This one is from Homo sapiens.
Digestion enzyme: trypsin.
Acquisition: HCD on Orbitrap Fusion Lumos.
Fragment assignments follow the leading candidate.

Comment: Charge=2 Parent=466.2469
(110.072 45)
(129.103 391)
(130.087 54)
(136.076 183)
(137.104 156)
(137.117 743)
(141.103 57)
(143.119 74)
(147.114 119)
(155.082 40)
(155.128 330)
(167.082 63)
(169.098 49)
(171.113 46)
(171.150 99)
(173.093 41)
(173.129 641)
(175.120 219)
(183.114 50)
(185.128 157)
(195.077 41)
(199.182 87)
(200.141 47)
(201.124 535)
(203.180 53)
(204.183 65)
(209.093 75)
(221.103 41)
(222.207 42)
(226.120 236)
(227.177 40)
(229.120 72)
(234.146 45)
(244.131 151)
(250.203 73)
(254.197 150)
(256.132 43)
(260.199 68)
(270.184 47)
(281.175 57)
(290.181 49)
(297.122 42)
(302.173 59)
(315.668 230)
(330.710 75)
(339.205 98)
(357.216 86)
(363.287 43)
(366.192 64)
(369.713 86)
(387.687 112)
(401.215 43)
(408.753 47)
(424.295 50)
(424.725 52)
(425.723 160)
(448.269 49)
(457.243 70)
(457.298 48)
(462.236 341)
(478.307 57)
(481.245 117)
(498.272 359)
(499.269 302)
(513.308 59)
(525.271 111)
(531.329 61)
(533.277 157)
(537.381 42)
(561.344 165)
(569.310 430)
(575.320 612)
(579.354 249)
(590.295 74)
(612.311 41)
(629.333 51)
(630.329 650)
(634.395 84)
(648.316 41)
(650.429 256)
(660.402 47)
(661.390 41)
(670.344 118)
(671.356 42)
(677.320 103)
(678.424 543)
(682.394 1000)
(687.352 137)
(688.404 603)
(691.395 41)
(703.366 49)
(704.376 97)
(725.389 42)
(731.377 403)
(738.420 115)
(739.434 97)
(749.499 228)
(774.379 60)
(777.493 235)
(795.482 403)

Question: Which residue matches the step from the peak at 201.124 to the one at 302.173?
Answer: The observed gap, 101.049, agrees with the residue mass of threonine (T), 101.048.

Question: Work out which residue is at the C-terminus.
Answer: Arginine, symbol R.

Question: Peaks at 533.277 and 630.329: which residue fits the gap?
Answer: Spacing 97.052 -> proline (P), residue mass 97.053.

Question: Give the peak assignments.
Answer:
185.128  y1+
462.236  y3+
533.277  y4+
630.329  y5+
315.668  y5++
731.377  y6+
366.192  y6++
201.124  b2+
302.173  b3+
183.114  b2-H2O+
173.129  a2+
457.243  prec-H2O++
136.076  imm Y

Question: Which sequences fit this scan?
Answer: TVTPAYNR(+10) (very strong, 98%)

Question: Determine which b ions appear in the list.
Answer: b2 and b3.

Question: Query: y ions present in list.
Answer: y1, y3, y4, y5 and y6.

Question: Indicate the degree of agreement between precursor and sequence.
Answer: The calculated m/z comes out at 466.2472, for an error of -0.6 ppm.

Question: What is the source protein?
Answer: Tight junction protein 1 (TJP1, Q07157), residues 1519 to 1526.